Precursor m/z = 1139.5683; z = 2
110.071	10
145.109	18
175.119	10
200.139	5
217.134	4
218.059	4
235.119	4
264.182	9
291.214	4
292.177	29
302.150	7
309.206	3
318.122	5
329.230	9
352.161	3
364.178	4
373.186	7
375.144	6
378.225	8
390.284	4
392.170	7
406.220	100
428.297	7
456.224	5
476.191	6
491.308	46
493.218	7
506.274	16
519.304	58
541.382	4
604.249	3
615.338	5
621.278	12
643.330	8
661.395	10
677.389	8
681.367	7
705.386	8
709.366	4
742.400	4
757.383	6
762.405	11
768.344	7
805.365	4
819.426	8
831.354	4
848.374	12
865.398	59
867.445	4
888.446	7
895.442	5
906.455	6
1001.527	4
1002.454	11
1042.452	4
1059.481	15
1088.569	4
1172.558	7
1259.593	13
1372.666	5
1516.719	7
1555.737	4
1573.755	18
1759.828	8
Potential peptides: {"[+144.1021]-FNIWGGSLSLGHPFGATGC[+57.0215]R": "99%"}
Modified residues: an iTRAQ 4-plex tag on the N-terminus and carbamidomethylation on C19
Calculated mass: 2277.1235 Da
Share of listed intensity explained: 82%
Precursor neutral mass: 2277.122 Da
Order taken from the database: G15-A16, G18-C19
Explained peaks:
110.071	10 [imm(H)]
145.109	18 [intact tag]
175.119	10 [y1]
200.139	5 [unassigned]
217.134	4 [unassigned]
218.059	4 [int. GC[+57.0215]]
235.119	4 [int. HP]
264.182	9 [a1]
291.214	4 [unassigned]
292.177	29 [b1]
302.150	7 [int. PFG]
309.206	3 [unassigned]
318.122	5 [y2-NH3]
329.230	9 [unassigned]
352.161	3 [unassigned]
364.178	4 [unassigned]
373.186	7 [int. PFGA]
375.144	6 [y3-NH3]
378.225	8 [a2]
390.284	4 [unassigned]
392.170	7 [y3]
406.220	100 [b2]
428.297	7 [unassigned]
456.224	5 [unassigned]
476.191	6 [y4-NH3]
491.308	46 [a3]
493.218	7 [y4]
506.274	16 [unassigned]
519.304	58 [b3]
541.382	4 [unassigned]
604.249	3 [y6-NH3]
615.338	5 [unassigned]
621.278	12 [y6]
643.330	8 [unassigned]
661.395	10 [unassigned]
677.389	8 [a4]
681.367	7 [unassigned]
705.386	8 [b4]
709.366	4 [unassigned]
742.400	4 [unassigned]
757.383	6 [unassigned]
762.405	11 [b5]
768.344	7 [y7]
805.365	4 [unassigned]
819.426	8 [b6]
831.354	4 [unassigned]
848.374	12 [y8-NH3]
865.398	59 [y8]
867.445	4 [unassigned]
888.446	7 [b7-H2O]
895.442	5 [unassigned]
906.455	6 [b7]
1001.527	4 [b8-H2O]
1002.454	11 [y9]
1042.452	4 [y10-NH3]
1059.481	15 [y10]
1088.569	4 [b9-H2O]
1172.558	7 [y11]
1259.593	13 [y12]
1372.666	5 [y13]
1516.719	7 [y15]
1555.737	4 [y16-H2O]
1573.755	18 [y16]
1759.828	8 [y17]

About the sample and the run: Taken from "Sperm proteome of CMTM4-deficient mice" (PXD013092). Sample species: Mus musculus. Recorded for this sample: material: sperm; itraq mix: Cmtm4 knockout and wild type. Proteins were subjected to digestion with trypsin. Instrument for these spectra: Q Exactive.